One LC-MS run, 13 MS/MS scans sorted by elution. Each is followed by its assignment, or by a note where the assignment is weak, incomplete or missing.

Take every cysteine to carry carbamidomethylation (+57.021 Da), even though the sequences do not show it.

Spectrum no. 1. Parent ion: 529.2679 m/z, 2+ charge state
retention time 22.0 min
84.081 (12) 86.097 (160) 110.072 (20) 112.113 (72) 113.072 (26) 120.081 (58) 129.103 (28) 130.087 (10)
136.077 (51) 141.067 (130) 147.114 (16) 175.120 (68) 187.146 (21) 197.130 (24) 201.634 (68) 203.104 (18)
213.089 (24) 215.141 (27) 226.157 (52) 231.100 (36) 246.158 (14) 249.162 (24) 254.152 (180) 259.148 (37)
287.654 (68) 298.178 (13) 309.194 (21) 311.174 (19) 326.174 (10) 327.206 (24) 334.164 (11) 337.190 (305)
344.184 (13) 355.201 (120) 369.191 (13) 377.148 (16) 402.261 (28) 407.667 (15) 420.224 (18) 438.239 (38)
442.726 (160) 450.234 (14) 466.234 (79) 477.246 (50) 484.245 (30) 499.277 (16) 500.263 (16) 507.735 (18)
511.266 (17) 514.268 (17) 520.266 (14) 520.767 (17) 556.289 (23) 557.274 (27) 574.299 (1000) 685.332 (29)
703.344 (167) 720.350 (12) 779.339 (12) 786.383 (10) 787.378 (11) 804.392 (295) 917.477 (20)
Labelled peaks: imm. L/I (86.097) | a2 (113.072) | b2 (141.067) | y1 (175.120) | int(LT-CO) (187.146) | int(LT-H2O) (197.130) | int(TE-CO) (203.104) | int(TE-H2O) (213.089) | int(LT) (215.141) | a3 (226.157) | int(TE) (231.100) | b3 (254.152) | y6(2+) (287.654) | int(LTE-H2O) (326.174) | a4 (327.206) | b4-H2O (337.190) | int(LTE) (344.184) | b4 (355.201) | y4 (420.224) | y9-H2O(2+) (450.234) | b5-H2O (466.234) | y5 (477.246) | b5 (484.245) | prec-H2O(2+) (520.266) | prec-H2O(2+)+i (520.767) | y6-H2O (556.289) | y6-NH3 (557.274) | y6 (574.299) | y7-H2O (685.332) | y7 (703.344) | y8-H2O (786.383) | y8 (804.392) | y9 (917.477)
ID: (+26)-GGLTEPGGTSR
ID confidence: highly likely, 90%
Could also be: none in contention
Modifications: an acetaldehyde adduct on the N-terminus
Precursor error: +1.2 ppm
Share of listed intensity explained: 78%
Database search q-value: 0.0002

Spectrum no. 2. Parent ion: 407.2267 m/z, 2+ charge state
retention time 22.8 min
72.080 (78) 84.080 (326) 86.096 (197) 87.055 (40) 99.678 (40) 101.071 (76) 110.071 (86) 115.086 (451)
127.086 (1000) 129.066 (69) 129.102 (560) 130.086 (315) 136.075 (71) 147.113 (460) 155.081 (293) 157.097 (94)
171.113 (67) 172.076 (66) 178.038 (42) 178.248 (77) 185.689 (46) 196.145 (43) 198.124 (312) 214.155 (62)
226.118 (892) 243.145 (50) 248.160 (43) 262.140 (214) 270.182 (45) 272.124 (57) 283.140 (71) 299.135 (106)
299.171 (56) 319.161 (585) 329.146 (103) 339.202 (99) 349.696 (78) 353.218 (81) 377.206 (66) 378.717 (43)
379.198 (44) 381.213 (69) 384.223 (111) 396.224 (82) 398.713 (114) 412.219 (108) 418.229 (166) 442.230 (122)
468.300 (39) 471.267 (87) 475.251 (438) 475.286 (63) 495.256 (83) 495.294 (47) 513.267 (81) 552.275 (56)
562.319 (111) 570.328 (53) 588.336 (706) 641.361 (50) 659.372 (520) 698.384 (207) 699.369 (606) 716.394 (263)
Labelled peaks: imm. V (72.080) | imm. K-NH3 (84.080) | imm. L/I (86.096) | imm. Q (101.071) | y1-H2O (129.102) | y1-NH3 (130.086) | y1 (147.113) | int(GV) (157.097) | int(LG) (171.113) | a2 (198.124) | b2 (226.118) | y2 (262.140) | int(LGV) (270.182) | int(VGD) (272.124) | int(QLG) (299.171) | y3 (319.161) | int(GVGD) (329.146) | b3 (339.202) | y7-H2O(2+) (349.696) | b4-NH3 (379.198) | b4 (396.224) | prec-NH3(2+) (398.713) | y4 (418.229) | y5 (475.251) | b5 (495.294) | y6-H2O (570.328) | y6 (588.336) | y7-H2O (698.384) | y7-NH3 (699.369) | y7 (716.394)
ID: PQLGVGDK
ID confidence: almost certain, 99%
Could also be: none in contention
Modifications: none
Precursor error: -0.5 ppm
Share of listed intensity explained: 63%
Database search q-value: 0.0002

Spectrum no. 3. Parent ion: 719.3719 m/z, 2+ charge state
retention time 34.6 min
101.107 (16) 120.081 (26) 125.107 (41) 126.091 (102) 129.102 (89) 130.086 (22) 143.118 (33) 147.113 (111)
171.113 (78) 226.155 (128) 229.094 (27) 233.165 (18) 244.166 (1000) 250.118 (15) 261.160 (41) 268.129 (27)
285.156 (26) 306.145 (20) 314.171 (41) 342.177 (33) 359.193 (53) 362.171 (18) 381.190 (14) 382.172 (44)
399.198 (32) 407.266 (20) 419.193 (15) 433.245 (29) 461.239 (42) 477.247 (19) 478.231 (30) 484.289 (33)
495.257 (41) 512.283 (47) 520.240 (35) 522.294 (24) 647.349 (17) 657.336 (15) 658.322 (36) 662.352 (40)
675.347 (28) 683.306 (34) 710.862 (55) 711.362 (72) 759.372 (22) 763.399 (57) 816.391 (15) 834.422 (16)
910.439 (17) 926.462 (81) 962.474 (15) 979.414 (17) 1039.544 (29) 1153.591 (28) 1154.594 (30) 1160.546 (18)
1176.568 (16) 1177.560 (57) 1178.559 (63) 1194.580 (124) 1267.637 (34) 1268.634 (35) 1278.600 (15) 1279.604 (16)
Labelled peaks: imm. K (101.107) | imm. F (120.081) | y1-H2O (129.102) | y1-NH3 (130.086) | a1 (143.118) | y1 (147.113) | b1 (171.113) | y2-H2O (226.155) | int(NN) (229.094) | y2 (244.166) | b2-NH3 (268.129) | b2 (285.156) | int(TGF) (306.145) | int(NNL) (342.177) | y3 (359.193) | int(FVD) (362.171) | b3-H2O (381.190) | b3-NH3 (382.172) | b3 (399.198) | int(GFVD) (419.193) | a4 (484.289) | b4-NH3 (495.257) | b4 (512.283) | a5 (647.349) | b5-H2O (657.336) | b5-NH3 (658.322) | y6 (662.352) | b5 (675.347) | prec-NH3(2+) (710.862) | prec-NH3(2+)+i (711.362) | b6-NH3 (759.372) | y7 (763.399) | b7-NH3 (816.391) | y8 (926.462) | b8-H2O (962.474) | y9 (1039.544) | y10 (1153.591) | y10+i (1154.594) | b10-H2O (1176.568) | b10-NH3 (1177.560) | b10-NH3+i (1178.559) | b10 (1194.580) | y11 (1267.637) | y11+i (1268.634)
ID: (ac)-KNNLYTGFVDPK
ID confidence: highly likely, 90%
Could also be: none in contention
Modifications: acetylation on the N-terminus
Precursor error: -0.5 ppm
Share of listed intensity explained: 83%
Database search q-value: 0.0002

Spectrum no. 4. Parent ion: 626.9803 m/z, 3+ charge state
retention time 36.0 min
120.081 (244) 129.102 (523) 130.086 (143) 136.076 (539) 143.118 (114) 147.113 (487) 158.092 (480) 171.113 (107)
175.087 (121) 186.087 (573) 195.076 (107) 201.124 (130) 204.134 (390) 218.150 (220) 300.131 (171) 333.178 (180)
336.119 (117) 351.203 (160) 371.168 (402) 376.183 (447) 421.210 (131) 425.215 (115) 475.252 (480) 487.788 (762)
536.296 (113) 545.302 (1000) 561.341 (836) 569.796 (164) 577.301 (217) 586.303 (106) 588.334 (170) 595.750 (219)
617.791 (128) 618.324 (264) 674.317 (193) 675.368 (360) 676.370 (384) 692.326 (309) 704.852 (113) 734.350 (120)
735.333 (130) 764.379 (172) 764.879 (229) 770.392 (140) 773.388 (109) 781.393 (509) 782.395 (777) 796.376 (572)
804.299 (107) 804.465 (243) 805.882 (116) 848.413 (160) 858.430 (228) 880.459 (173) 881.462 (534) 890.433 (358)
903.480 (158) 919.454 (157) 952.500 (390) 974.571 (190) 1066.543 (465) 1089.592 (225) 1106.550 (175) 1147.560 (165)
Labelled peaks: a2 (129.102) | y1-NH3 (130.086) | y1 (147.113) | y2 (204.134) | y4 (376.183) | y5 (475.252) | b5 (586.303) | y6 (588.334) | y7 (675.368) | y14-H2O(2+) (796.376) | y16-CH4SO(2+) (858.430) | y16(2+) (890.433) | y9 (903.480)
ID: VGIW(ox)NM(ox)DKDISIVGDGK
ID confidence: more likely than not, 70%
Could also be: none in contention

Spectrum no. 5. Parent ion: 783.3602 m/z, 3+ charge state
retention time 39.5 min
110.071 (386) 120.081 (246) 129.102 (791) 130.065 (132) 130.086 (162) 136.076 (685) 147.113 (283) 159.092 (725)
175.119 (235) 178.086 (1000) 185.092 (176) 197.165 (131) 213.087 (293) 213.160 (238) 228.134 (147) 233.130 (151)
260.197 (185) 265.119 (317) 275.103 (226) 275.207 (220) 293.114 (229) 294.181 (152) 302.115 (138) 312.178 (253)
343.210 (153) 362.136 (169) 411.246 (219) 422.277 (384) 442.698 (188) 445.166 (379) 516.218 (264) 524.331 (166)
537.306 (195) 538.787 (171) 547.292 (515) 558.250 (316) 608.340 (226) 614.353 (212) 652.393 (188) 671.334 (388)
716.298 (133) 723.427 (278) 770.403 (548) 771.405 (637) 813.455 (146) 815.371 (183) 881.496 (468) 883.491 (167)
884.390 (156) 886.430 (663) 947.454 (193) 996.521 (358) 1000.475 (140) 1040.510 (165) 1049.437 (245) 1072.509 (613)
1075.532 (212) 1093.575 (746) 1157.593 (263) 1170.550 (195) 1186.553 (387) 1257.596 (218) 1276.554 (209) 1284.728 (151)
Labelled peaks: imm. H (110.071) | imm. F (120.081) | y1-H2O (129.102) | y1-NH3 (130.086) | imm. Y (136.076) | y1 (147.113) | imm. W (159.092) | a1 (178.086) | int(LN) (228.134) | a2 (265.119) | b2-H2O (275.103) | y2 (275.207) | b2 (293.114) | int(WD) (302.115) | b3-H2O (362.136) | y3 (422.277) | b9-H2O(2+) (442.698) | b10-H2O(2+) (516.218) | y4 (537.306) | y5 (608.340) | b7 (716.298) | y6 (771.405) | b8 (815.371) | b9-H2O (884.390) | y7 (886.430) | b10 (1049.437) | y8 (1072.509) | y9 (1186.553) | b12 (1276.554)
ID: (ac)-YSSAAHGVSM(ox)LNWDYADFKK
ID confidence: highly likely, 85%
Could also be: none in contention
Modifications: acetylation on the N-terminus and oxidation on M10
Precursor error: +0.4 ppm
Share of listed intensity explained: 53%
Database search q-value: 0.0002

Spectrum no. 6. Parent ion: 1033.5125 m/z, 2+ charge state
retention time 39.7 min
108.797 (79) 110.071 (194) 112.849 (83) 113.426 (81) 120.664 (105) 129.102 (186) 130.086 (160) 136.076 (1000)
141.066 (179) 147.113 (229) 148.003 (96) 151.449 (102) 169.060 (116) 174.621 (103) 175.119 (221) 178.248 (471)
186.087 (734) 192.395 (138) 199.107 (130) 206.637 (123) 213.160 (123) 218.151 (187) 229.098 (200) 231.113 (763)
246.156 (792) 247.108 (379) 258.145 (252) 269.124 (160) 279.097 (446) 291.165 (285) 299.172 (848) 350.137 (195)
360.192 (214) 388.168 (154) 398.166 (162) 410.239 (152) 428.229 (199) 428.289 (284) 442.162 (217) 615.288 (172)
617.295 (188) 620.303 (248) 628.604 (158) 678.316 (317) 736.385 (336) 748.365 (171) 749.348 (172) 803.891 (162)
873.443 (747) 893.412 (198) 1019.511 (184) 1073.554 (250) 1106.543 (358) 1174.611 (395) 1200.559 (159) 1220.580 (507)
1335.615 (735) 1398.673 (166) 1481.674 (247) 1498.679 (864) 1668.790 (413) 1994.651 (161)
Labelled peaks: imm. Y (136.076) | b2-NH3 (169.060) | y1 (175.119) | b2 (186.087) | int(LV) (213.160) | y2 (246.156) | int(YN(deam)) (279.097) | b3 (299.172) | y6 (620.303) | y7 (748.365) | y10 (1019.511) | y11 (1106.543) | y12 (1220.580) | y13 (1335.615) | y14 (1498.679) | y16 (1668.790)
ID: GQLVGIYN(deam)NSGTLQSATDAR
ID confidence: highly likely, 95%
Could also be: GQLVGIYNN(deam)SGTLQSATDAR, less likely, 5%
Same sequence; the site is what is uncertain.
Modifications: deamidation on N8
Precursor error: +1.4 ppm
Share of listed intensity explained: 43%
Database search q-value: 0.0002

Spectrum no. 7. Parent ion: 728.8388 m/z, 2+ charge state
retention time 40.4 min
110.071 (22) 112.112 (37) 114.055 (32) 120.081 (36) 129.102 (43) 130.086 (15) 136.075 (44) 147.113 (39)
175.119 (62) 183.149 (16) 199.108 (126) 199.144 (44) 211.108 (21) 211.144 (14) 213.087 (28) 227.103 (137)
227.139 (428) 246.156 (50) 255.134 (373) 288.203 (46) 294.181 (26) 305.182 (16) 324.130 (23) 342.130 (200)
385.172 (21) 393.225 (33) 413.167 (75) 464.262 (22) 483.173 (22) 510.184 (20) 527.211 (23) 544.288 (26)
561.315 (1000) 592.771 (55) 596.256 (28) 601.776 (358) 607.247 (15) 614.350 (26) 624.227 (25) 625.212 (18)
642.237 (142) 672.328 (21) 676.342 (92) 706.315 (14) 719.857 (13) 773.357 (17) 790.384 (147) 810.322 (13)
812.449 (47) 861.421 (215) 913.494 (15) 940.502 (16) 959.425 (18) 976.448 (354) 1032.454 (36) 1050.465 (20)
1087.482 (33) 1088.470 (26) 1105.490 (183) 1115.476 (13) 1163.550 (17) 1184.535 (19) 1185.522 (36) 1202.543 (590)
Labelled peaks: a1 (112.112) | imm. F (120.081) | y1 (175.119) | int(PE-CO) (199.108) | int(DP) (213.087) | int(PE) (227.103) | a2 (227.139) | y2 (246.156) | b2 (255.134) | int(DPE) (342.130) | y3 (393.225) | int(PEDA) (413.167) | y4 (464.262) | int(PEDAN) (527.211) | y5-NH3 (544.288) | y5 (561.315) | y11-H2O(2+) (592.771) | b5 (596.256) | y11(2+) (601.776) | int(PEDAND) (642.237) | y6 (676.342) | y7-NH3 (773.357) | y7 (790.384) | y8 (861.421) | y9-NH3 (959.425) | y9 (976.448) | y10-H2O (1087.482) | y10-NH3 (1088.470) | y10 (1105.490) | y11-H2O (1184.535) | y11-NH3 (1185.522) | y11 (1202.543)
ID: (+26)-LDPEDANDPAFAR
ID confidence: more likely than not, 80%
Could also be: none in contention

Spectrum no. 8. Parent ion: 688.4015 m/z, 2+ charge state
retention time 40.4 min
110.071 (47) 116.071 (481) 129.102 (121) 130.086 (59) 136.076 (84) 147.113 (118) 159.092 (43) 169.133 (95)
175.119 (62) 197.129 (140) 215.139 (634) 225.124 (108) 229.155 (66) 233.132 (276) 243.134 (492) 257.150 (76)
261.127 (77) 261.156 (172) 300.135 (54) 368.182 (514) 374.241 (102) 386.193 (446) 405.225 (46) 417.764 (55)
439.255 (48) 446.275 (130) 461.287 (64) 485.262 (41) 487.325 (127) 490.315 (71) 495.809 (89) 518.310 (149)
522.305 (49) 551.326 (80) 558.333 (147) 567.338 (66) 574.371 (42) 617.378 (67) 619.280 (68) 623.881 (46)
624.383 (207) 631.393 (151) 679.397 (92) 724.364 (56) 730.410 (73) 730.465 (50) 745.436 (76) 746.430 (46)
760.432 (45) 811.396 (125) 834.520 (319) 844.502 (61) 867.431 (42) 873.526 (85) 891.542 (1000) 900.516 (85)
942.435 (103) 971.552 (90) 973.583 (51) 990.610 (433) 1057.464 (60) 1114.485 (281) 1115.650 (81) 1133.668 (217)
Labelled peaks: y1-H2O (129.102) | y1-NH3 (130.086) | y1 (147.113) | y3 (374.241) | y4 (487.325) | prec-H2O(2+) (679.397)
ID: KLM(diox)KQIDINIK
ID confidence: less likely, 20%
Could also be: KLM(diox)KQIDIINK, less likely, 10%
These differ by one swap of neighbours.

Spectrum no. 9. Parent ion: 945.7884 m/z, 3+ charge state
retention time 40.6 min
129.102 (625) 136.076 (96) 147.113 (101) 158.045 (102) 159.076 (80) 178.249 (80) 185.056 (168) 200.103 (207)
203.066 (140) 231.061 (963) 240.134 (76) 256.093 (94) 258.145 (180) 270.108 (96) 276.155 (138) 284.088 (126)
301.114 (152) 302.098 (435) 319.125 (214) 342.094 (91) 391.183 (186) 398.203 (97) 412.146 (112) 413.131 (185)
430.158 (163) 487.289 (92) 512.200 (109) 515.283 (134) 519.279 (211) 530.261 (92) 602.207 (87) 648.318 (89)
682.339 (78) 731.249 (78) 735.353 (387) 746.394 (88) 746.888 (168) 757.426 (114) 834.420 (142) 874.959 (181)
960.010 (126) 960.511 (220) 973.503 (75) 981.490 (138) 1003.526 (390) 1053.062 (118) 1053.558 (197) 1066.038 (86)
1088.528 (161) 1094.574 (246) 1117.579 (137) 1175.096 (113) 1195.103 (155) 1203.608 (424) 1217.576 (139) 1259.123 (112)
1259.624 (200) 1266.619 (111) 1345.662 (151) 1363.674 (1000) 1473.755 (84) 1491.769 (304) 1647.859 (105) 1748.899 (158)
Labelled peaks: y1-H2O (129.102) | y1 (147.113) | int(TG) (159.076) | int(AQ) (200.103) | a2 (203.066) | b2 (231.061) | y2-H2O (258.145) | int(PGD) (270.108) | y2 (276.155) | b3-H2O (284.088) | int(QGD) (301.114) | b3 (302.098) | y3 (391.183) | int(KPGD) (398.203) | b4-H2O (412.146) | b4-NH3 (413.131) | b4 (430.158) | y4 (519.279) | int(PGDIF) (530.261) | b6 (602.207) | y5 (648.318) | y12(2+) (682.339) | b7 (731.249) | y6 (735.353) | y13(2+) (746.394) | y7 (834.420) | y16(2+) (874.959) | y18(2+) (960.010) | y18(2+)+i (960.511) | y8 (981.490) | y19(2+) (1003.526) | y20(2+) (1053.062) | y20(2+)+i (1053.558) | y9 (1094.574) | y21(2+) (1117.579) | y22(2+) (1175.096) | y23-NH3(2+) (1195.103) | y23(2+) (1203.608) | y24-NH3(2+) (1259.123) | y24-NH3(2+)+i (1259.624) | y11 (1266.619) | y12-H2O (1345.662) | y12 (1363.674) | y13-H2O (1473.755) | y13 (1491.769) | y15 (1647.859) | y16 (1748.899)
ID: N(deam)DAQGDEVSGITGVKPGDIFVSEKDEK
ID confidence: highly likely, 95%
Could also be: none in contention
Modifications: deamidation on N1
Precursor error: -0.8 ppm
Share of listed intensity explained: 83%
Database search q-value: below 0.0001

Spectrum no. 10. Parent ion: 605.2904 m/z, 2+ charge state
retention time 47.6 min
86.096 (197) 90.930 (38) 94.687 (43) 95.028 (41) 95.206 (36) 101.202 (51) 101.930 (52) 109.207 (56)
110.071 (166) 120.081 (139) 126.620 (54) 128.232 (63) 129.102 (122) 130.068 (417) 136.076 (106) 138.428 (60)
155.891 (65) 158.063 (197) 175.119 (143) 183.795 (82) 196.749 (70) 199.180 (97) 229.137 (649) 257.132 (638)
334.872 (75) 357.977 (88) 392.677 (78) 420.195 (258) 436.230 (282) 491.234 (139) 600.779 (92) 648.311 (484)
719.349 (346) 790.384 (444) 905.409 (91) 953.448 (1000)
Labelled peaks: imm. F (120.081) | a1 (130.068) | imm. Y (136.076) | b1 (158.063) | y1 (175.119) | a2 (229.137) | b2 (257.132) | b3 (420.195) | y4 (436.230) | b4 (491.234) | y6 (648.311) | y7 (719.349) | y8 (790.384) | y9 (953.448)
ID: (+26)-MVYAAPDFGGR
ID confidence: highly likely, 90%
Could also be: none in contention
Modifications: an acetaldehyde adduct on the N-terminus
Precursor error: +1.2 ppm
Share of listed intensity explained: 75%
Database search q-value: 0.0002

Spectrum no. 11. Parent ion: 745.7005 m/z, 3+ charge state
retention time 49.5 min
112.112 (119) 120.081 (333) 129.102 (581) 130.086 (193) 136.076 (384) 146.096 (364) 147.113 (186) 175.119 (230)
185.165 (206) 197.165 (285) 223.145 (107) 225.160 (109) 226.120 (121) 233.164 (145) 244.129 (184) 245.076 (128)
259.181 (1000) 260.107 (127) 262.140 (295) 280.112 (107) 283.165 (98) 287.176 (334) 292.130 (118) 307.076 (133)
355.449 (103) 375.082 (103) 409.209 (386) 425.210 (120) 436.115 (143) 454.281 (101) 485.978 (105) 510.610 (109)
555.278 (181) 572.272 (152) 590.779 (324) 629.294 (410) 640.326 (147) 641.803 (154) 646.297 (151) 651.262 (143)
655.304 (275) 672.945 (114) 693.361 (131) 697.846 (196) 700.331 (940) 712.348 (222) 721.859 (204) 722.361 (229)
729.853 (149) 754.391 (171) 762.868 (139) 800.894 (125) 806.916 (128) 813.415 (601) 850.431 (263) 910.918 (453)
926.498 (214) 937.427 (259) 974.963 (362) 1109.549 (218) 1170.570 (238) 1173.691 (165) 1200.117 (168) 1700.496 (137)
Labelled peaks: a1 (112.112) | imm. F (120.081) | y1-H2O (129.102) | y1-NH3 (130.086) | imm. Y (136.076) | y1 (147.113) | y2-H2O (244.129) | int(DE) (245.076) | a2 (259.181) | y2 (262.140) | b2 (287.176) | int(AGY) (292.130) | y3 (409.209) | y4 (572.272) | b9(2+) (590.779) | y5 (629.294) | b10-H2O(2+) (646.297) | b10(2+) (655.304) | b5 (693.361) | y6 (700.331) | y13-H2O(2+) (762.868) | y7 (813.415) | y15(2+) (910.918) | y8 (926.498) | b7 (937.427) | y16(2+) (974.963) | y10 (1170.570)
ID: (+26)-IFKYDEDKDELIAGYFDK
ID confidence: about even, 40%
Could also be: (+26)-LFKYDEDKDELIAGYFDK, about even, 40%
Mass alone cannot separate the I and L versions.

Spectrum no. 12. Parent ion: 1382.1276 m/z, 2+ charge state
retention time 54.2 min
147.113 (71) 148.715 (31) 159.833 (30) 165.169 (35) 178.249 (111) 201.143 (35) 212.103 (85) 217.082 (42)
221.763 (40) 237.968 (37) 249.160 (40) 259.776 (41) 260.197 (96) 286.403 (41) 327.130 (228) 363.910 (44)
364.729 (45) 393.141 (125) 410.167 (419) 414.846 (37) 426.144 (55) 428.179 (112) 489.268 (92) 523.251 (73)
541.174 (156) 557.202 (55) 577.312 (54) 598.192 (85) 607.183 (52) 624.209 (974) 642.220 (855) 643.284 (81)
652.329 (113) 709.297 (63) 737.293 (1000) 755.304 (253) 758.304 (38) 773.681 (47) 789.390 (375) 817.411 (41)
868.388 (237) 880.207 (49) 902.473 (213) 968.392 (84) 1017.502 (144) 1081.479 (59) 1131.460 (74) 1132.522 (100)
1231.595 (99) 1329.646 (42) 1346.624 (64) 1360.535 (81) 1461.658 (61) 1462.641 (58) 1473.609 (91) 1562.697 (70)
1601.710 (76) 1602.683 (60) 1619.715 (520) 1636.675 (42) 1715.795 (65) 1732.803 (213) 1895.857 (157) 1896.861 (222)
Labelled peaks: y1 (147.113) | int(DT) (217.082) | y2 (260.197) | int(YND) (393.141) | b4 (426.144) | y4 (489.268) | b5 (541.174) | b6-H2O (624.209) | b6 (642.220) | y5 (652.329) | b7-H2O (737.293) | b7 (755.304) | y6 (789.390) | b8 (868.388) | y7 (902.473) | y8 (1017.502) | y9 (1132.522) | y10 (1231.595) | y11 (1346.624) | y12 (1461.658) | y13 (1562.697) | y14-H2O (1601.710) | y14-NH3 (1602.683) | y14 (1619.715) | y15 (1732.803) | y16 (1895.857) | y16+i (1896.861)
ID: CAPN(-nh3)DTLLYIGTDDVDDIHYNDLK
ID confidence: more likely than not, 70%
Could also be: none in contention

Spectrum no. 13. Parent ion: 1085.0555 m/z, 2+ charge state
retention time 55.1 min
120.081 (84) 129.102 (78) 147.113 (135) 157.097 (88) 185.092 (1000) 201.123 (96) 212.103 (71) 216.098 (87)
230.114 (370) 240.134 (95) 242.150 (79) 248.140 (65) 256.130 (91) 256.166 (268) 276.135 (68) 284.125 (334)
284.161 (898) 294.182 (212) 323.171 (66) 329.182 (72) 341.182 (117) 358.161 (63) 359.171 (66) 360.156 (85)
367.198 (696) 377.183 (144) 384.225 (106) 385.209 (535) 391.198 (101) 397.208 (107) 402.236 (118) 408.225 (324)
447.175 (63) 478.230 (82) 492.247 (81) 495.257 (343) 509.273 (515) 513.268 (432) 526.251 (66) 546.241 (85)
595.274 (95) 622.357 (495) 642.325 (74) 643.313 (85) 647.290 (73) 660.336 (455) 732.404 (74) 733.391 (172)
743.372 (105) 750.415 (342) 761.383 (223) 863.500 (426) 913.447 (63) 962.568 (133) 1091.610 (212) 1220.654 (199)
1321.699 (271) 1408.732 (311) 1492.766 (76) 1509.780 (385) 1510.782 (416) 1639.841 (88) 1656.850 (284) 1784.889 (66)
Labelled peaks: imm. F (120.081) | y1-H2O (129.102) | y1 (147.113) | a2 (157.097) | b2 (185.092) | int(VT) (201.123) | int(TQ-H2O) (212.103) | int(TN) (216.098) | int(TQ) (230.114) | int(LQ) (242.150) | int(QF-CO) (248.140) | a3 (256.166) | int(QF) (276.135) | b3 (284.161) | y2 (294.182) | int(VTQ) (329.182) | int(EEV) (358.161) | int(TQF-H2O) (359.171) | b4-H2O (367.198) | int(TQF) (377.183) | b4 (385.209) | y3-NH3 (391.198) | y3 (408.225) | int(STEE) (447.175) | int(TQFT) (478.230) | y4-NH3 (492.247) | b5-H2O (495.257) | y4 (509.273) | b5 (513.268) | y5 (622.357) | b6-H2O (642.325) | b6-NH3 (643.313) | b6 (660.336) | y6-H2O (732.404) | y6-NH3 (733.391) | b7-H2O (743.372) | y6 (750.415) | b7 (761.383) | y7 (863.500) | y8 (962.568) | y9 (1091.610) | y10 (1220.654) | y11 (1321.699) | y12 (1408.732) | y13-NH3 (1492.766) | y13 (1509.780) | y13+i (1510.782) | y14 (1656.850)
ID: (+26)-TGVTQFTSTEEVLQLTNFK
ID confidence: highly likely, 90%
Could also be: none in contention
Modifications: an acetaldehyde adduct on the N-terminus
Precursor error: -1.7 ppm
Share of listed intensity explained: 88%
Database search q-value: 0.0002

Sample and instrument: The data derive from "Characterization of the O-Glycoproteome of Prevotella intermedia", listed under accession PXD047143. Sample origin: Prevotella intermedia ATCC 25611 = DSM 20706. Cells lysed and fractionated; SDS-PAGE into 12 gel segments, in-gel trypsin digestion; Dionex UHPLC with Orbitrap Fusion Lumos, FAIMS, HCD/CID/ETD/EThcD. Sample details: strain: ATCC 25611. The protease used was trypsin. Mass spectrometer used: Orbitrap Fusion Lumos.